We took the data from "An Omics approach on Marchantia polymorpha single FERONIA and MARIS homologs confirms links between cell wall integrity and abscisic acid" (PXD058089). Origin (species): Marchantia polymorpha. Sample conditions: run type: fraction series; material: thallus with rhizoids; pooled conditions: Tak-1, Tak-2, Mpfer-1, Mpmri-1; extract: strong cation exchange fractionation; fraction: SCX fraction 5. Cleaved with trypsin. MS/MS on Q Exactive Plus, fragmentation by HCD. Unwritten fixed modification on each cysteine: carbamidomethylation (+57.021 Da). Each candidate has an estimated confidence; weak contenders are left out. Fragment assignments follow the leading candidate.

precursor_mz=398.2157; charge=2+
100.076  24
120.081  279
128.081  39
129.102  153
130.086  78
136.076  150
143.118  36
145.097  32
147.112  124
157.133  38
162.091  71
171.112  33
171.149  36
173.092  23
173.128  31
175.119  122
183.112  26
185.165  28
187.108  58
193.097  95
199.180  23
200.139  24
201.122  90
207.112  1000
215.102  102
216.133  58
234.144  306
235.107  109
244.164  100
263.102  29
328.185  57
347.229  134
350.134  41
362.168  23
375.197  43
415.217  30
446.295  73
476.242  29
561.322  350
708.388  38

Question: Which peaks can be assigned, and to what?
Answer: 147.112 is y1, 234.144 is y2, 347.229 is y3, 446.295 is y4, 561.322 is y5, 708.388 is y6, 235.107 is b2, 350.134 is b3, 129.102 is y1-H2O, 130.086 is y1-NH3, 216.133 is y2-H2O, 207.112 is a2, 173.128 is IS-CO internal, 183.112 is IS-H2O internal, 187.108 is DV-CO internal, 201.122 is IS internal, 215.102 is DV internal, 263.102 is FD internal, 328.185 is DVI internal, 362.168 is FDV internal, 415.217 is DVIS internal, 120.081 is immonium F

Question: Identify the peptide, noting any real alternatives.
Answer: SFDVISK, very strong, 99%

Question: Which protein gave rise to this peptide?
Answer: Uncharacterized protein (AXG93_1762s1040, A0A176W9D2), residues 173 to 179; it is shared, with other genes numbering 1.

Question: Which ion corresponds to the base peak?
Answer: That's a2 at m/z 207.112, in other words the first 2 residues (SF), charge 1+, minus CO.